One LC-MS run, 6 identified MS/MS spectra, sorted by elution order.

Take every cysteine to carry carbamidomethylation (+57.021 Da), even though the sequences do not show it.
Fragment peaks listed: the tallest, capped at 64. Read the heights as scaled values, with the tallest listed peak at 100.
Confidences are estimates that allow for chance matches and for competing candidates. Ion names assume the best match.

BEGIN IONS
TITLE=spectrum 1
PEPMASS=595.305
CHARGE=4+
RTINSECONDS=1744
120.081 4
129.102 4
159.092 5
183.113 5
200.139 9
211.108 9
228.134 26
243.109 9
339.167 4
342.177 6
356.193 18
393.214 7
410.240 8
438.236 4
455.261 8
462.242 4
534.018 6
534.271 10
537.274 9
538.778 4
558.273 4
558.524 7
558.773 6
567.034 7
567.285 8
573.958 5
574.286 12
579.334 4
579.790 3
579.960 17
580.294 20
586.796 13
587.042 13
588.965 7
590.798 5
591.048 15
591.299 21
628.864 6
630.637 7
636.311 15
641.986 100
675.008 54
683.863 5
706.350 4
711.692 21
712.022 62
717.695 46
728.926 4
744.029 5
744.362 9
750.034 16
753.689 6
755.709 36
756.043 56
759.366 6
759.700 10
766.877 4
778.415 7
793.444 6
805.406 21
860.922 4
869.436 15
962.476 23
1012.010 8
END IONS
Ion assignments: y11^2+ at 683.86 | y13^2+ at 805.41 | y13^3+ at 537.27 | y14^2+ at 869.44 | y14^3+ at 579.96 | y15^2+ at 962.48 | y15^3+ at 641.99 | y16^2+ at 1012.01 | y16^3+ at 675.01 | y17^3+ at 717.70 | y18^3+ at 755.71 | y18^4+ at 567.03 | b2 at 228.13 | b3 at 356.19 | b4 at 455.26 | y14-NH3^2+ at 860.92 | b2-NH3 at 211.11 | b3-NH3 at 339.17 | b4-NH3 at 438.24 | a2 at 200.14 | p-H2O^4+ at 590.80 | p-NH3^4+ at 591.05 | int NQ at 243.11 | int NQV at 342.18 | immonium W at 159.09 | y18^4+ iso1 at 567.29 | y14^3+ iso1 at 580.29 | p-NH3^4+ iso1 at 591.30 | y18^3+ iso1 at 756.04
Interpretation: INQVWQNENERIHAQETIR
Reliability: 90%
Runners-up: none in contention
Measured neutral mass: 2377.191 Da
Residues whose order the peaks leave open: N7-E8, N9-R19

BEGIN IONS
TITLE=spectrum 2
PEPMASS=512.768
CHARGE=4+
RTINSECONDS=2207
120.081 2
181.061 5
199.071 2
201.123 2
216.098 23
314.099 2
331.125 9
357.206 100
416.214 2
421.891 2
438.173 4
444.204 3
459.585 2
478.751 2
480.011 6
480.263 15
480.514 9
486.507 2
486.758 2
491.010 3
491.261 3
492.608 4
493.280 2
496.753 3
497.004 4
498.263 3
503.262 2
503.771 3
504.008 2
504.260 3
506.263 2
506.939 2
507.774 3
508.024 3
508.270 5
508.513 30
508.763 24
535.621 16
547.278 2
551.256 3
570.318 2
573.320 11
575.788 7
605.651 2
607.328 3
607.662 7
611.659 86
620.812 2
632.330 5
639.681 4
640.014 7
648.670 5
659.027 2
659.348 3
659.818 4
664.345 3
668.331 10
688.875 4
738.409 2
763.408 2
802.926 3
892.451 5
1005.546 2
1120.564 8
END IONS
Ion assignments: y6^2+ at 357.21 | y9^2+ at 478.75 | y10^2+ at 547.28 | y11^2+ at 575.79 | y12^2+ at 632.33 | y12^3+ at 421.89 | y13^2+ at 688.88 | y13^3+ at 459.59 | y14^2+ at 738.41 | y14^3+ at 492.61 | y15^2+ at 802.93 | y15^3+ at 535.62 | y16^3+ at 573.32 | y17^3+ at 611.66 | y18^4+ at 491.01 | b2 at 216.10 | b3 at 331.13 | b4 at 444.20 | b13^2+ at 668.33 | b2-NH3 at 199.07 | b3-NH3 at 314.10 | b13-NH3^2+ at 659.82 | a4 at 416.21 | p-H2O^4+ at 508.27 | p-NH3^4+ at 508.51 | y18^4+ iso1 at 491.26 | p-NH3^4+ iso1 at 508.76
Interpretation: SQDIEVLLGHGADPGIRDR
Reliability: 99%
Runners-up: none in contention
Measured neutral mass: 2047.043 Da
Residues whose order the peaks leave open: G11-D13, P14-R19

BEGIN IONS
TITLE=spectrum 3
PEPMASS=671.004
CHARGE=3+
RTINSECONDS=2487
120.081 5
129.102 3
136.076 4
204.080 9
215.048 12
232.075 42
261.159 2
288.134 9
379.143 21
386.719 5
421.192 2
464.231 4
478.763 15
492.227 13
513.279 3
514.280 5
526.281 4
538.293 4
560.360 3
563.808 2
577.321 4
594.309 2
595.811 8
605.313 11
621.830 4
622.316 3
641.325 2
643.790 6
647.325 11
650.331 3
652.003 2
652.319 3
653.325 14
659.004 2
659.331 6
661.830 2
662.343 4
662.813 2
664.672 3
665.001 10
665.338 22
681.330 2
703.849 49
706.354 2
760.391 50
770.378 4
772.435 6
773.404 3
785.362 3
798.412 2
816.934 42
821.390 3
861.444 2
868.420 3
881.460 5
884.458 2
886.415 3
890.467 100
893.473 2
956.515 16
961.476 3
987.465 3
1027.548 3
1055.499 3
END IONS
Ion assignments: y7 at 772.44 | y7^2+ at 386.72 | y9 at 956.52 | y9^2+ at 478.76 | y10 at 1027.55 | y10^2+ at 514.28 | y11^2+ at 595.81 | y12^2+ at 653.33 | y13^2+ at 703.85 | y14^2+ at 760.39 | y15^2+ at 816.93 | y16^2+ at 890.47 | y17^3+ at 647.33 | b2 at 232.08 | b3 at 379.14 | b4 at 492.23 | b5 at 605.31 | b6 at 706.35 | b7 at 821.39 | y1-H2O at 129.10 | y16-H2O^2+ at 881.46 | y17-H2O^2+ at 961.48 | a2 at 204.08 | a4 at 464.23 | a5 at 577.32 | p-H2O^3+ at 665.00 | int FL at 261.16 | int CFL at 421.19 | immonium F at 120.08 | immonium Y at 136.08 | p-H2O^3+ iso1 at 665.34
Interpretation: ACFLLTDYAPSPDGSIRK
Reliability: 99%
Runners-up: none in contention
Measured neutral mass: 2009.990 Da
Residues whose order the peaks leave open: P10-S11, P12-K18

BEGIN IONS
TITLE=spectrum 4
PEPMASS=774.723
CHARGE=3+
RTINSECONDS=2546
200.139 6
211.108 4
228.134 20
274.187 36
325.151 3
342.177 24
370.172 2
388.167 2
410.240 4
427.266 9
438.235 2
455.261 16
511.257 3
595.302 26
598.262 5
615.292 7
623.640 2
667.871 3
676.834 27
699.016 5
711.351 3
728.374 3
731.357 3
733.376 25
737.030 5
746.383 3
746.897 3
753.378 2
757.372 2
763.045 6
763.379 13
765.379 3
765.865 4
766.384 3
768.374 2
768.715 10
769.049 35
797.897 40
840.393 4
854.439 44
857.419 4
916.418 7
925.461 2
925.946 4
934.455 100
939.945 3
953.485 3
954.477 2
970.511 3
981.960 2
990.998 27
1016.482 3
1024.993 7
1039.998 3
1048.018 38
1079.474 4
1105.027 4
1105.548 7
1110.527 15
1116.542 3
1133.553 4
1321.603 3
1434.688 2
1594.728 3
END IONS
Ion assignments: y2 at 274.19 | y8^2+ at 511.26 | y10^2+ at 595.30 | y11^2+ at 676.83 | y12^2+ at 733.38 | y13^2+ at 797.90 | y14^2+ at 854.44 | y15^2+ at 934.46 | y16^2+ at 991.00 | y17^2+ at 1048.02 | y17^3+ at 699.02 | y18^3+ at 737.03 | b2 at 228.13 | b3 at 342.18 | b4 at 455.26 | b5 at 615.29 | b6 at 728.37 | b7 at 857.42 | b8 at 970.51 | b17^2+ at 1024.99 | y15-NH3^2+ at 925.95 | b2-NH3 at 211.11 | b3-NH3 at 325.15 | b4-NH3 at 438.24 | b5-NH3 at 598.26 | b6-NH3 at 711.35 | b7-NH3 at 840.39 | b8-NH3 at 953.49 | b9-NH3 at 1116.54 | b17-NH3^2+ at 1016.48 | a2 at 200.14 | a4 at 427.27 | p-H2O^3+ at 768.72 | p-NH3^3+ at 769.05 | int NLC at 388.17
Interpretation: LNNLCLELYPAPRESYDVR
Reliability: 99%
Runners-up: none in contention
Measured neutral mass: 2321.147 Da
Residues whose order the peaks leave open: P10-A11, P12-D17, V18-R19

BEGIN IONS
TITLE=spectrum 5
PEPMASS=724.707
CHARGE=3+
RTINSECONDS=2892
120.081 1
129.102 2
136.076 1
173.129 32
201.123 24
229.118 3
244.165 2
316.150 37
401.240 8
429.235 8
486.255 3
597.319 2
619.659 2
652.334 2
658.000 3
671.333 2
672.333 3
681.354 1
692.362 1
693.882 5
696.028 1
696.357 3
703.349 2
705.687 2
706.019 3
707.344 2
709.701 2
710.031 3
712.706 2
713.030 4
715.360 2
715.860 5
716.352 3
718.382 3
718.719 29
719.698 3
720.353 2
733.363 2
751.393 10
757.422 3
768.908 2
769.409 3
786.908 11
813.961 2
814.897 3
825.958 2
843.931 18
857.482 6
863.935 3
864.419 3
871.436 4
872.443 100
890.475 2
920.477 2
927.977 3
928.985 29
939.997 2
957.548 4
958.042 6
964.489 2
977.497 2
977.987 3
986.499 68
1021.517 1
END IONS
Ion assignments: y4 at 597.32 | y11^2+ at 693.88 | y12^2+ at 751.39 | y13^2+ at 786.91 | y14^2+ at 843.93 | y15^2+ at 872.44 | y16^2+ at 928.99 | y16^3+ at 619.66 | y17^2+ at 986.50 | y17^3+ at 658.00 | b2 at 201.12 | b3 at 316.15 | b4 at 429.24 | b5 at 486.26 | b7 at 671.33 | y15-NH3^2+ at 863.94 | y16-NH3^2+ at 920.48 | y17-H2O^2+ at 977.50 | y17-NH3^2+ at 977.99 | a2 at 173.13 | a4 at 401.24 | int LD at 229.12 | immonium F at 120.08
Interpretation: SLDIGNADSLLFTLDEHRR
Reliability: 90%
Runners-up: none in contention
Measured neutral mass: 2171.099 Da
Residues whose order the peaks leave open: S1-L2, S9-D15, E16-R19

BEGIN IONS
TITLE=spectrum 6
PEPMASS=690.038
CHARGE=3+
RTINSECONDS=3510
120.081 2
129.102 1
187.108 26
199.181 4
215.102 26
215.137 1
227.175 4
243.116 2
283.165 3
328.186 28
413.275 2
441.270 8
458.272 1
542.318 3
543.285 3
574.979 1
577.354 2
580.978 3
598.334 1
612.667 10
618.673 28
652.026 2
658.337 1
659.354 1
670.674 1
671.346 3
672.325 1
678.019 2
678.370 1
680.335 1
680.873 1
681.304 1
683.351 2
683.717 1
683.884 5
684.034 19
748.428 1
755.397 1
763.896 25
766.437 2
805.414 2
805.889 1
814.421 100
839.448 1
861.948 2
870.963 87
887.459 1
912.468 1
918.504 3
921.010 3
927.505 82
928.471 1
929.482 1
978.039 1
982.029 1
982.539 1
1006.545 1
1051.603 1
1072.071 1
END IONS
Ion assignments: y13^2+ at 683.88 | y14^2+ at 763.90 | y15^2+ at 814.42 | y16^2+ at 870.96 | y16^3+ at 580.98 | y17^2+ at 927.51 | y17^3+ at 618.67 | b2 at 215.10 | b3 at 328.19 | b4 at 441.27 | b5 at 542.32 | y1-H2O at 129.10 | y7-H2O at 748.43 | y15-H2O^2+ at 805.41 | y17-H2O^2+ at 918.50 | a2 at 187.11 | a4 at 413.28 | p-H2O^3+ at 684.03 | int LL-CO at 199.18 | int LT at 215.14 | int LL at 227.18
Interpretation: DVLLTCSLDTALGYLSKAK
Reliability: 90%
Runners-up: none in contention
Measured neutral mass: 2067.092 Da
Residues whose order the peaks leave open: D1-V2, S7-K19

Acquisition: Conditions of this sample: run type: standard. Which fragmentation method? HCD. The sample consists of synthetic peptides.